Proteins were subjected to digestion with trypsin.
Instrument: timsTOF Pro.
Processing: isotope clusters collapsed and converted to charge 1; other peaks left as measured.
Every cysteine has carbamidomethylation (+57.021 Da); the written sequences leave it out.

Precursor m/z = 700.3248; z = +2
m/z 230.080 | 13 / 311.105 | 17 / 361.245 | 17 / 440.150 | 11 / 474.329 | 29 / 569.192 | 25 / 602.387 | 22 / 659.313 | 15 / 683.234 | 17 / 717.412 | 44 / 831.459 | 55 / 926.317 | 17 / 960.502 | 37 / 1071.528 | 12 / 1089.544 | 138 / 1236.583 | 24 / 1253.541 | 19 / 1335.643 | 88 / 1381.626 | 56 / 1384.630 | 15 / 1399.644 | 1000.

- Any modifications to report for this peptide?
  Yes, it bears oxidation on M2 and hydroxyisobutyrylation on K9.

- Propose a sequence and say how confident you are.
  - YM[+15.9949]EENDQLK[+86.0368]K (0.90)

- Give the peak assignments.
  361.25: y2 +K[+86.0368]K
474.33: y3 +L
602.39: y4 +Q
717.41: y5 +D
831.46: y6 +N
960.50: y7 +E
1089.54: y8 +E
1236.58: y9 +M[+15.9949]
311.11: b2 +YM[+15.9949]
440.15: b3 +E
569.19: b4 +E
683.23: b5 +N
926.32: b7 +DQ
1253.54: b9 +LK[+86.0368]
1071.53: y8-18
1399.64: precursor